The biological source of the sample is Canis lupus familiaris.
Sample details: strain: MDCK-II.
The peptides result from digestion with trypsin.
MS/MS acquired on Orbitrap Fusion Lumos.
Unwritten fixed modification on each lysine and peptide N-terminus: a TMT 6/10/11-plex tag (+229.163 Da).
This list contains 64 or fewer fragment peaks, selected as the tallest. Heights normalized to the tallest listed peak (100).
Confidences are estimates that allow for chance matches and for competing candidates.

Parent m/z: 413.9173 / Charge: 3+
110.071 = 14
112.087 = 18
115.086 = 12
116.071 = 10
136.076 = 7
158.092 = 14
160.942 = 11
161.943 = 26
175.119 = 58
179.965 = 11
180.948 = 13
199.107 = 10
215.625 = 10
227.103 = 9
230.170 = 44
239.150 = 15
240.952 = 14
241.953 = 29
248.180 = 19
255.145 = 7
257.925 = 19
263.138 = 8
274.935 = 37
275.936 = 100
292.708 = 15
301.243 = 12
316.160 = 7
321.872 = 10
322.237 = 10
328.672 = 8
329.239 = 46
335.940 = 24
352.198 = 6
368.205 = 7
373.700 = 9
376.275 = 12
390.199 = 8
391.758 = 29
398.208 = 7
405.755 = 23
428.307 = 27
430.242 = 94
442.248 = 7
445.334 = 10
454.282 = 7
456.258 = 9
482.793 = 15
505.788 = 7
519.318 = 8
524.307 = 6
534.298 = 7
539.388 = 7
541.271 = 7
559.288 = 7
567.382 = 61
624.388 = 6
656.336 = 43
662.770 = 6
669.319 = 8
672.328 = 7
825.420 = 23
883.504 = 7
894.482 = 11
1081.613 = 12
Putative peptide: VVRPEPGTR
ID confidence: very strong
Explained intensity: 49% | Bond coverage: 8 of 8 | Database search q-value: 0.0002 | Observed mass: 1238.730 Da
What each peak is: {"immonium R-NH3": 112.087, "y1-NH3": 158.092, "y1": 175.119, "int. PE-CO": 199.107, "y4++": 215.625, "int. PE": 227.103, "cleaved tag": 230.170, "b3++": 292.708, "a1": 301.243, "y3-NH3": 316.160, "y6++": 328.672, "b1": 329.239, "y7-NH3++": 398.208, "b5++": 405.755, "b2": 428.307, "y4": 430.242, "b6++": 454.282, "y8++": 456.258, "b7++": 482.793, "b8-H2O++": 524.307, "y5-H2O": 541.271, "y5": 559.288, "b3-NH3": 567.382, "y6": 656.336, "y8-NH3": 894.482}